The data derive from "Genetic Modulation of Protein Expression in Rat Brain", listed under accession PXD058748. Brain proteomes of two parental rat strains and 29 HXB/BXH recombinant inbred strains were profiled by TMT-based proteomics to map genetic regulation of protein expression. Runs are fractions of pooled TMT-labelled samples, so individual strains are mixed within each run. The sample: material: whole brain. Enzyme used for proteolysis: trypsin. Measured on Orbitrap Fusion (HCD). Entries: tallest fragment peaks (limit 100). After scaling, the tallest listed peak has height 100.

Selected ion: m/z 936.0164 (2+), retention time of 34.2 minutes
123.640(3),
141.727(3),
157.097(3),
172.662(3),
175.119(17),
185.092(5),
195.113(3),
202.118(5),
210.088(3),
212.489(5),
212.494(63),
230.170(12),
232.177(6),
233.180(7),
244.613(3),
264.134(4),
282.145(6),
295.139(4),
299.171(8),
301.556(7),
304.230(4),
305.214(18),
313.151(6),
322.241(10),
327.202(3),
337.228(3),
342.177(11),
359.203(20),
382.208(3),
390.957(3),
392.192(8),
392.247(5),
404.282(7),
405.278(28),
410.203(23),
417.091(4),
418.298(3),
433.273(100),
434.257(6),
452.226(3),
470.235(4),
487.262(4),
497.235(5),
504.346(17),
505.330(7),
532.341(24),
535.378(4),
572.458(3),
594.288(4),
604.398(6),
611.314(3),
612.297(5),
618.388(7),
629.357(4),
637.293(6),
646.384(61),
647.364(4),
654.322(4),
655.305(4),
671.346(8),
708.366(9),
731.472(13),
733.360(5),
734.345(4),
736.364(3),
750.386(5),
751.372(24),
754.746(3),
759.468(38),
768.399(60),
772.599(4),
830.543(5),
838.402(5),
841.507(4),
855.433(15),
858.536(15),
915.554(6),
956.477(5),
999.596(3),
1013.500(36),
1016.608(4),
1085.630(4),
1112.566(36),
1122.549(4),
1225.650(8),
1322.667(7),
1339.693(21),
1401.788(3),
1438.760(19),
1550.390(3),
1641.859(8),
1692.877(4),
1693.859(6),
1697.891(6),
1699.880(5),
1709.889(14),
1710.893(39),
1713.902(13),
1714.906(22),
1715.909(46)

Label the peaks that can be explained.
{"157.097": "int(VG)", "175.119": "y1", "185.092": "int(SP)", "195.113": "int(PP)", "264.134": "int(SPP-H2O)", "282.145": "int(SPP)", "295.139": "int(PSQ-H2O)", "305.214": "tag ion", "313.151": "int(PSQ)", "327.202": "int(VNI)", "342.177": "y3-NH3", "359.203": "y3", "405.278": "a1", "410.203": "int(PPSQ)", "433.273": "b1", "470.235": "y4-NH3", "487.262": "y4", "497.235": "int(PSQPS)", "504.346": "a2", "532.341": "b2", "594.288": "int(PPSQPS)", "618.388": "a3", "629.357": "b3-NH3", "646.384": "b3", "654.322": "y6-NH3", "671.346": "y6", "731.472": "a4", "750.386": "y7-H2O", "751.372": "y7-NH3", "759.468": "b4", "768.399": "y7", "830.543": "a5", "838.402": "y8-NH3", "841.507": "b5-NH3", "855.433": "y8", "858.536": "b5", "915.554": "b6", "956.477": "y9", "1013.500": "y10", "1016.608": "b7", "1085.630": "b8-H2O", "1112.566": "y11", "1225.650": "y12", "1322.667": "y13-NH3", "1339.693": "y13", "1438.760": "y14"}

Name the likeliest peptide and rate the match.
[TMTpro]-QVNIVGTSPPSQPSR, probability 99%